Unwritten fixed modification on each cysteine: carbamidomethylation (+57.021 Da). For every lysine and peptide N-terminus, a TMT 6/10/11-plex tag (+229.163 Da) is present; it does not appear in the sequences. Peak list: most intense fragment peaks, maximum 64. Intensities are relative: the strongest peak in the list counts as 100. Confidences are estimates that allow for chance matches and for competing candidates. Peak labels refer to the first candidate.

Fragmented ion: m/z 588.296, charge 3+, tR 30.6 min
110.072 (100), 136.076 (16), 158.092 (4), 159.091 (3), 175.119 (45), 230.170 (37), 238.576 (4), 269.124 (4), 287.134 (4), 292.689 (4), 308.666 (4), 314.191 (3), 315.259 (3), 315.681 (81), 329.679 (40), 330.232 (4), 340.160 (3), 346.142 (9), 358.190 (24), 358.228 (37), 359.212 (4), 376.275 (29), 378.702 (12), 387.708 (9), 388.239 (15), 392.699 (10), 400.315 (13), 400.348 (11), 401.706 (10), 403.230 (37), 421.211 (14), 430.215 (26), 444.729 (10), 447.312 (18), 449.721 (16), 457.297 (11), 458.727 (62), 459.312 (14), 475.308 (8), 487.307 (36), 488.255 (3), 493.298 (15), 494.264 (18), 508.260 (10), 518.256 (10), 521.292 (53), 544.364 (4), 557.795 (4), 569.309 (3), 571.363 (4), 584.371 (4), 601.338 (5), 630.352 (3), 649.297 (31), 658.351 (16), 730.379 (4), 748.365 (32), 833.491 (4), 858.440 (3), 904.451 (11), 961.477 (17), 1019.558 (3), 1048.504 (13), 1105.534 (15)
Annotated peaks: 175.12 is y1 +R, 403.23 is y3 +VE, 518.26 is y4 +D, 649.30 is y5 +M, 748.37 is y6 +V, 904.45 is y8 +GV, 961.48 is y9 +G, 1048.50 is y10 +S, 1105.53 is y11 +G, 358.23 is b1 +Q, 521.29 is b2 +Y, 658.35 is b3 +H, 329.68 is b3++, 358.19 is b4++ +G, 401.71 is b5++ +S, 430.22 is b6++ +G, 458.73 is b7++ +G, 508.26 is b8++ +V, 557.80 is b9++ +V, 158.09 is y1-NH3, 287.13 is y2-NH3, 392.70 is b5-H2O++, 421.21 is b6-H2O++, 449.72 is b7-H2O++, 330.23 is a1, 493.30 is a2, 630.35 is a3, 346.14 is internal VMD, 110.07 is Imm-H, 136.08 is Imm-Y, 230.17 is cleaved tag
Candidate sequences:
* QYHGSGGVVMDVER [almost certain, 99%]
Modifications: only the fixed ones | Formula: C72[13C]4H120N21[15N]O24S | Calculated mass: 1761.8671 Da | Backbone bonds with an ion: 12 of 13 | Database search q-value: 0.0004 | Observed mass: 1761.866 Da

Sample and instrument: The sample under study is from Rattus norvegicus. Peptides were generated by digestion with trypsin. The fragmentation method was HCD, and the measurements were made on Q Exactive.